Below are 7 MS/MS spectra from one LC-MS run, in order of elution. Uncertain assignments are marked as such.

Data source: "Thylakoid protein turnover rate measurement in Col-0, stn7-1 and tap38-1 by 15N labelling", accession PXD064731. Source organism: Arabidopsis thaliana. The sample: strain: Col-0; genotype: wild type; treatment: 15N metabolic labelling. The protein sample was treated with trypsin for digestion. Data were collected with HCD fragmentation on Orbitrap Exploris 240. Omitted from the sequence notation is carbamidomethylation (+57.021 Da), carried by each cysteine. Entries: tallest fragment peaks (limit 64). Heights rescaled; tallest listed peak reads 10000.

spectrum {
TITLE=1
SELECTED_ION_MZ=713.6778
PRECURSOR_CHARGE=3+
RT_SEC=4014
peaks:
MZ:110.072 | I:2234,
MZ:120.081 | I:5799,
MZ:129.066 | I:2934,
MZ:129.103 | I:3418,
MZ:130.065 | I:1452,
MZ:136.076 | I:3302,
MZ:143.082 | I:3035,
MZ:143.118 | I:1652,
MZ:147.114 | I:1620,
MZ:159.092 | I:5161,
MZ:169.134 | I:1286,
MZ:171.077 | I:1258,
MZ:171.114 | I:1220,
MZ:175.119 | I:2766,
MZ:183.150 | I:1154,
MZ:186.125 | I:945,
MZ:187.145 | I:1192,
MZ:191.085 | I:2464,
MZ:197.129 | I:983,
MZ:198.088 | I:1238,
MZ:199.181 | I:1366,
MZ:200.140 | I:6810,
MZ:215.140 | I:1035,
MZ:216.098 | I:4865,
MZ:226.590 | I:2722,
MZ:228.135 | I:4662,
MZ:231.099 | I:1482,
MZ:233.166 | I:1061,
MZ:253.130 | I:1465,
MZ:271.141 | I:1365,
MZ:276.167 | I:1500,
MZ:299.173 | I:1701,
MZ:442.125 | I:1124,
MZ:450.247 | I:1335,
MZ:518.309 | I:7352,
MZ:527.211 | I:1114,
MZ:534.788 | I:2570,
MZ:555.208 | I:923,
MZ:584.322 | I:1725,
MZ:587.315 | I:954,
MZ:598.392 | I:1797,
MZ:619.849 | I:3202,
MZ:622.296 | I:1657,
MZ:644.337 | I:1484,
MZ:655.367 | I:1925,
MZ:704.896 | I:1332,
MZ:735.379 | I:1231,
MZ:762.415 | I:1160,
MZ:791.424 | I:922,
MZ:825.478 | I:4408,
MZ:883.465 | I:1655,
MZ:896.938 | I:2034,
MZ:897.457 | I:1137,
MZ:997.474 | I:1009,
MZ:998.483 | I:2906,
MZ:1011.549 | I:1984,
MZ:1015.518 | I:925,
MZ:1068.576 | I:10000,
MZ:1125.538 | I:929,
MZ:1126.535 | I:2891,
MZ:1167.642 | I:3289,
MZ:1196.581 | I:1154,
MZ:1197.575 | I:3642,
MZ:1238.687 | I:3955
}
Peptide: AGSMDN(-17.03)GDGIAVGWLGHPVFR
Estimated confidence: leaning, 70%
Lower-ranked matches: none in contention
Annotation:
Imm-H 110.072
Imm-F 120.081
b2 129.066
int GI-CO 143.118
Imm-W 159.092
int PV-CO 169.134
int GI 171.114
y1 175.119
int PV 197.129
b3-H2O 198.088
b3 216.098
int AVG 228.135
y4 518.309
y9 2+ 534.788
y10 2+ 584.322
y11 2+ 619.849
y5 655.367
y13 2+ 704.896
y14 2+ 762.415
y7 825.478
y17 2+ 896.938
y19-NH3 2+ 997.474
y8 1011.549
y9 1068.576
y10 1167.642
y11 1238.687

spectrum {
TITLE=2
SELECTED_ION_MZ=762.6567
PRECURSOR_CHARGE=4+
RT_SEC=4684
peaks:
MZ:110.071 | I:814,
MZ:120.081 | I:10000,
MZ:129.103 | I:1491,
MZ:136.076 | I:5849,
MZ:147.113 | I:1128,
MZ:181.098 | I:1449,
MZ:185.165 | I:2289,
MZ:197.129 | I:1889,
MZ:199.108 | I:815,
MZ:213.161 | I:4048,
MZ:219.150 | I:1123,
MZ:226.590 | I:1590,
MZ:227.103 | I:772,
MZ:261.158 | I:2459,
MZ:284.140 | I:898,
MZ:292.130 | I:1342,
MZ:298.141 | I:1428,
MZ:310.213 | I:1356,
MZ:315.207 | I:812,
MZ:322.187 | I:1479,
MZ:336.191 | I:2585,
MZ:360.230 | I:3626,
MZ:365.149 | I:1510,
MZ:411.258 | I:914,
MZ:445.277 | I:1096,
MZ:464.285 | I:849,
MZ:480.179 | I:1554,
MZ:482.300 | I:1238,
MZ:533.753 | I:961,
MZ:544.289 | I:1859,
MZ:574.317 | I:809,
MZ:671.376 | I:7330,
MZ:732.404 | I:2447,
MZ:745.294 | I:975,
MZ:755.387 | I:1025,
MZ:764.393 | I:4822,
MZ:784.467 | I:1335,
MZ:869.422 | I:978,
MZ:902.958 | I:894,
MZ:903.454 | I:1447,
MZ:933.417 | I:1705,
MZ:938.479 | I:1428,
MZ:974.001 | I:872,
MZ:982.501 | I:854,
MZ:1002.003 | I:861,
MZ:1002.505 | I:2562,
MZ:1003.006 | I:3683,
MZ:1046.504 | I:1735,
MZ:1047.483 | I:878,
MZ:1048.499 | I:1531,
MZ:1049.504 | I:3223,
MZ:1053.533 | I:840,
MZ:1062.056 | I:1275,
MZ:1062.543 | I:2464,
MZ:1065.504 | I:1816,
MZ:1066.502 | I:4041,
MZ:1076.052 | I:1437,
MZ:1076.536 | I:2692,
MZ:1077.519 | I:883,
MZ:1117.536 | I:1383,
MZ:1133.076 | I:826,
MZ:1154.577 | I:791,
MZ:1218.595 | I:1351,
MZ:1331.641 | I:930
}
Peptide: YQAFELIHAR(+0.98)WAM(+15.99)LGAAGFIIPEALNK
Estimated confidence: doubtful, 10%
Lower-ranked matches: YQAFELIHARWAM(+15.99)LGAAGFIIPEALNK with an M+1 precursor (doubtful, 10%); YQ(+0.98)AFELIHARWAM(+15.99)LGAAGFIIPEALNK (doubtful, 10%); YQAFELIHAR(+0.98)W(+15.99)AMLGAAGFIIPEALNK (doubtful, 5%)
Annotation (top candidate):
Imm-H 110.071
Imm-F 120.081
y1-H2O 129.103
Imm-Y 136.076
y1 147.113
y2 261.158
b2 292.130
int PEA 298.141
int IHA 322.187
y6 2+ 336.191
y4 445.277
y5 574.317
y6 671.376
b20 3+ 755.387
y7 784.467
b15 2+ 902.958
b15 2+ isotope 903.454
b16 2+ 938.479
b17 2+ 974.001
b8 1002.505

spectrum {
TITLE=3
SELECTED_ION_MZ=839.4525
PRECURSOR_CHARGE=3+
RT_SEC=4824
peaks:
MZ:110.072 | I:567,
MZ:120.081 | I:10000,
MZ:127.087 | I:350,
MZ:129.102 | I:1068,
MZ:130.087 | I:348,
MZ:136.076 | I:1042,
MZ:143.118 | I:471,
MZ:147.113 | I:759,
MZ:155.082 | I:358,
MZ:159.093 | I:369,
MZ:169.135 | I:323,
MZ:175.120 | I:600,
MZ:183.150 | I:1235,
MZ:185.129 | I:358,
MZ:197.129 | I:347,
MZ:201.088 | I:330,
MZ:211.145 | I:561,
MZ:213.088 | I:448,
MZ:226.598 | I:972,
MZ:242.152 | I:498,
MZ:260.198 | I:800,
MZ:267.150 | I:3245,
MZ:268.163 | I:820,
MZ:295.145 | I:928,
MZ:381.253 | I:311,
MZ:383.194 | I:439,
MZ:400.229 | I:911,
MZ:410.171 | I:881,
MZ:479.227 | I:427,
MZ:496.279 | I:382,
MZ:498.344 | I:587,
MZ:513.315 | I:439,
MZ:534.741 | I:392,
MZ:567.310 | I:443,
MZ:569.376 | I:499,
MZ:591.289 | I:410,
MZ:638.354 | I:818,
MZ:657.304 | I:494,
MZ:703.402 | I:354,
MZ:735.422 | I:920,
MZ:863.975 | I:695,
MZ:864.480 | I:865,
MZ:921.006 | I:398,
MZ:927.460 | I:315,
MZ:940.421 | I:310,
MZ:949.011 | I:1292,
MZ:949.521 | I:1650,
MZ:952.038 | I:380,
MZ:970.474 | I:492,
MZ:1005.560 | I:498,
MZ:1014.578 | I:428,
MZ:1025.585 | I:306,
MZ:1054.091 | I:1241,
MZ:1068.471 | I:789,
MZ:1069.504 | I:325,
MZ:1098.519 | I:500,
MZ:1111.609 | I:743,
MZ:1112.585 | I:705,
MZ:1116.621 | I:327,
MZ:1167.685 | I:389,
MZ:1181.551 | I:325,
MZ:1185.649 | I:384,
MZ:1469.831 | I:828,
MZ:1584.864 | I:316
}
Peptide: FFDPLGLAADPEKTAQ(+0.98)LQLAEIK
Estimated confidence: tentative, 45%
Lower-ranked matches: FFDPLGLAADPEKTAQLQ(+0.98)LAEIK (tentative, 40%)
Annotation (top candidate):
Imm-F 120.081
y1-H2O 129.102
y1-NH3 130.087
y1 147.113
int PL-CO 183.150
int LA 185.129
int AQ(+0.98) 201.088
int PL 211.145
int DP 213.088
int LQ 242.152
y2 260.198
a2 267.150
b2 295.145
int PLGL 381.253
int DPLG 383.194
b3 410.171
y13 2+ 735.422
y16 2+ 863.975
y16 2+ isotope 864.480
y18 2+ 949.011
y18 2+ isotope 949.521
y19 2+ 1005.560
y9 1014.578
y20 2+ 1054.091
y21 2+ 1111.609
y13 1469.831
y14 1584.864

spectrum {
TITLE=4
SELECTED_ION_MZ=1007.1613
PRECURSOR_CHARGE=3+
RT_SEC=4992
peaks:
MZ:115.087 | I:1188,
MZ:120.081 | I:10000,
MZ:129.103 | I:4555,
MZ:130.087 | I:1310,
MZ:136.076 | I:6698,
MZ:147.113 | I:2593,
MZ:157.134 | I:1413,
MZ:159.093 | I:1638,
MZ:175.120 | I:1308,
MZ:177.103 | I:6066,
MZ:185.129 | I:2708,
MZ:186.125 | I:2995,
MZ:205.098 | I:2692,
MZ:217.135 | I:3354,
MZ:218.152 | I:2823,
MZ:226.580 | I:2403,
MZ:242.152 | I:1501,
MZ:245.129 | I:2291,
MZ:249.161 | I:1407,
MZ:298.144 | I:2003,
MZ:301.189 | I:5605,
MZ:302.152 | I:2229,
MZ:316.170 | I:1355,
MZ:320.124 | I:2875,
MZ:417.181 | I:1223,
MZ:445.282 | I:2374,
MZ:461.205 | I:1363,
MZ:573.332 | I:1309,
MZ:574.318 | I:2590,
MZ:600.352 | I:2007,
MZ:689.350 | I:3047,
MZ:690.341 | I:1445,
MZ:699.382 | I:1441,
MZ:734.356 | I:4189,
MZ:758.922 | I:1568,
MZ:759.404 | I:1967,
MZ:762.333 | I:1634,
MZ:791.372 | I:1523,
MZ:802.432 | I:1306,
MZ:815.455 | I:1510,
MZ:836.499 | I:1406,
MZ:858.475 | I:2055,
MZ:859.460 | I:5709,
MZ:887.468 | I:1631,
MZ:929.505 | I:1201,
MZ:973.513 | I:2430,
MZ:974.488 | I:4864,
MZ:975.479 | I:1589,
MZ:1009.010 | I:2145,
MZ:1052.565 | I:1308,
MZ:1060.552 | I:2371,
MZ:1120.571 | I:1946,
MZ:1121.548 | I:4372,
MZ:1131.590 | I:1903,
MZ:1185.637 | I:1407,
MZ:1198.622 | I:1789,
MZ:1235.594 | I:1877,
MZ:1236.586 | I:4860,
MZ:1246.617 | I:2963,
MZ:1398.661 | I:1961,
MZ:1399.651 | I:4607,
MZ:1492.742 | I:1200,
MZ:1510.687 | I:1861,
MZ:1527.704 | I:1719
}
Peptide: GFDPFGLGKPAEYLQYDFDGLDQ(+0.98)NLAK
Estimated confidence: fairly confident, 90%
Lower-ranked matches: GFDPFGLGKPAEYLQYDFDGLDQN(+0.98)LAK (doubtful, 5%)
Molecular formula: C140H199N31O44 | Precursor error: +11.0 ppm | Intensity explained: 67% | Cleavages seen: 18 of 26
Annotation (top candidate):
Imm-F 120.081
y1-H2O 129.103
y1-NH3 130.087
Imm-Y 136.076
y1 147.113
int LA-CO 157.134
a2 177.103
int LA 185.129
int GK 186.125
b2 205.098
int PF-CO 217.135
y2 218.152
int LQ 242.152
int PF 245.129
int PAE 298.144
int PFG 302.152
b3 320.124
b4 417.181
y4 445.282
int PAEY 461.205
y5 574.318
int PFGLGK 600.352
y6 689.350
b13 2+ 690.341
b7 734.356
b8 791.372
y7 802.432
y8 859.460
y9 974.488
y10 1121.548
y11 1236.586
y12 1399.651
b14 1492.742
y13-NH3 1510.687
y13 1527.704

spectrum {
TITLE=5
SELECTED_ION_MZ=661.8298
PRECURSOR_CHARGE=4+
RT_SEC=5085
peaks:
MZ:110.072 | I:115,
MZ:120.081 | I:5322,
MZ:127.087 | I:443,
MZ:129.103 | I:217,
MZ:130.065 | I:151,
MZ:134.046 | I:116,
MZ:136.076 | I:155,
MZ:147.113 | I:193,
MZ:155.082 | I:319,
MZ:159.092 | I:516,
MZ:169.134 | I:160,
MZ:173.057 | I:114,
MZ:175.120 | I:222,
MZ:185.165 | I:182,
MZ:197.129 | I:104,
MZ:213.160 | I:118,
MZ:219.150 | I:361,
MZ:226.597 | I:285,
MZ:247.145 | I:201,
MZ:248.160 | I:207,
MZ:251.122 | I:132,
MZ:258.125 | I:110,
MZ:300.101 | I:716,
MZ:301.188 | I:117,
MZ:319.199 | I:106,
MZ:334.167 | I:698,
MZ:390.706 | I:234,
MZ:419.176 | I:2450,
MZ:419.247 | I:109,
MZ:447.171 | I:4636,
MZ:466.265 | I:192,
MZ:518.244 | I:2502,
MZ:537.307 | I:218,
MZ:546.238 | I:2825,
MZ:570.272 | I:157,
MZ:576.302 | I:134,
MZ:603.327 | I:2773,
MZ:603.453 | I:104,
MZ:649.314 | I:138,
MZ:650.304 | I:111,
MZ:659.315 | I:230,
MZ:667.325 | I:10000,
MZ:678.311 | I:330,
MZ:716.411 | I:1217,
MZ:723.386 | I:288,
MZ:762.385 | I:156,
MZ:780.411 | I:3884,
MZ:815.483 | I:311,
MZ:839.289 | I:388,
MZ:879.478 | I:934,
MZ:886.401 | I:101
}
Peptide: GPLENLLDHLDNPVANNAWAFATK and an aluminium ion in place of three protons (+23.958 Da), position not fixed by the fragments
Estimated confidence: tentative, 40%
Lower-ranked matches: none in contention
Annotation:
Imm-H 110.072
Imm-F 120.081
a2 127.087
y1-H2O 129.103
y1 147.113
b2 155.082
Imm-W 159.092
y2 248.160
y3-H2O 301.188
y3 319.199
y4 466.265
y5 537.307
b12 2+ 678.311
y6 723.386

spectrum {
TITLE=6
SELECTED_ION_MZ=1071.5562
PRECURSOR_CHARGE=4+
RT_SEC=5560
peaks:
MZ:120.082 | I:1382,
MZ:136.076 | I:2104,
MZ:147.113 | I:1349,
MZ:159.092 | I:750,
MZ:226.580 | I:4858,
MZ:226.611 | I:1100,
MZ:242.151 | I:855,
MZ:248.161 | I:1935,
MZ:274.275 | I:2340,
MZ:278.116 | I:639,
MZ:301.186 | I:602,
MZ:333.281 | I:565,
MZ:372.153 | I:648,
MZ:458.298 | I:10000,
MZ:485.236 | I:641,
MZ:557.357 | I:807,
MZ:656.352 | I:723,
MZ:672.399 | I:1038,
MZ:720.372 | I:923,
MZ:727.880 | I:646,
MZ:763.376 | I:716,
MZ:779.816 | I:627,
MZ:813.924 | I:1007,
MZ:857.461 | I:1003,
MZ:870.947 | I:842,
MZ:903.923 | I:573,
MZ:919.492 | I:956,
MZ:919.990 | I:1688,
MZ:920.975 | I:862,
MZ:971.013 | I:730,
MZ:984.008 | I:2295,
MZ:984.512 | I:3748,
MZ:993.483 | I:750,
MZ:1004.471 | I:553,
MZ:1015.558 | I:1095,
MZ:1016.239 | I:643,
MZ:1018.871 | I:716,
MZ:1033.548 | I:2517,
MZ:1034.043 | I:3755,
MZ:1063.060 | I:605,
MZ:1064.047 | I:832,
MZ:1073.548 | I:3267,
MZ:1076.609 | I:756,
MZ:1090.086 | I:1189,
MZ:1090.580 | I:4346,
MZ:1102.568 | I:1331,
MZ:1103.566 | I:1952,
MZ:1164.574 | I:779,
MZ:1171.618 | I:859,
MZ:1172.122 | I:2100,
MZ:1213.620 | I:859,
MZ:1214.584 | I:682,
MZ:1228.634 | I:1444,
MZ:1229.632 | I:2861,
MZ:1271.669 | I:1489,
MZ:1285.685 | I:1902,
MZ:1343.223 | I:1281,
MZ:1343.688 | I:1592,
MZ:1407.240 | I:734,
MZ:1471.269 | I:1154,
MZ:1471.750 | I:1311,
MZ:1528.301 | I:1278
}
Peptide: RAQ(-17.03)EAVVNGRPFSETLVEVLYNINEQLQTDDVDVPLTK
Estimated confidence: doubtful, 20%
Lower-ranked matches: RAQEAVVN(-17.03)GRPFSETLVEVLYNINEQLQTDDVDVPLTK (doubtful, 15%)
Annotation (top candidate):
Imm-F 120.082
Imm-Y 136.076
y1 147.113
y2 248.161
int NEQ 372.153
y4 458.298
int INEQ 485.236
y5 557.357
y6 672.399
b7-NH3 720.372
y13-NH3 2+ 727.880
b17 2+ 919.492
b17 2+ isotope 919.990
b18 2+ 984.008
b18 2+ isotope 984.512
b19 2+ 1033.548
b19 2+ isotope 1034.043
b20 2+ 1090.086
y10 1102.568
b21 2+ 1171.618
b21 2+ isotope 1172.122
b22 2+ 1228.634
y12 1343.688
y13 1471.750

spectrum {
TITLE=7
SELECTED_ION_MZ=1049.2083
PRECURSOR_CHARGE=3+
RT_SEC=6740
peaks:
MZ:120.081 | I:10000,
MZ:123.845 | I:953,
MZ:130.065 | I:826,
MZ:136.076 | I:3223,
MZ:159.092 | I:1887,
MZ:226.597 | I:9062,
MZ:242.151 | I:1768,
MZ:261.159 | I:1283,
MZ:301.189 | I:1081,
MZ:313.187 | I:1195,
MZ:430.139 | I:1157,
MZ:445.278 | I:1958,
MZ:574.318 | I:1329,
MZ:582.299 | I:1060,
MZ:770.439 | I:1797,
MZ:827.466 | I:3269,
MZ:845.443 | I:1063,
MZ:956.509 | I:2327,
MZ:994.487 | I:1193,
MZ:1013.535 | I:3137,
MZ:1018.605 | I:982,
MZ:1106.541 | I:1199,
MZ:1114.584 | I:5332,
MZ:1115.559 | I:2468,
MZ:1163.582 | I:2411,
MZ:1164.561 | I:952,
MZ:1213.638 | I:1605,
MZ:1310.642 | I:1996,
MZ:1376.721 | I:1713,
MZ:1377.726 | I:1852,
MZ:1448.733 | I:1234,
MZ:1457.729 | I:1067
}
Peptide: N(+0.98)GRLAMFAMLGFFIQAYVTGEGPVENLAK
Estimated confidence: leaning, 80%
Lower-ranked matches: none in contention
Annotation:
Imm-F 120.081
Imm-Y 136.076
int IQ 242.151
int FI 261.159
int IQA 313.187
y4 445.278
y5 574.318
b11 2+ 582.299
y7 770.439
y8 827.466
y9 956.509
y10 1013.535
b10 1106.541
y11 1114.584
b11 1163.582
y12 1213.638
b12 1310.642
y13 1376.721
y13 isotope 1377.726
b13 1457.729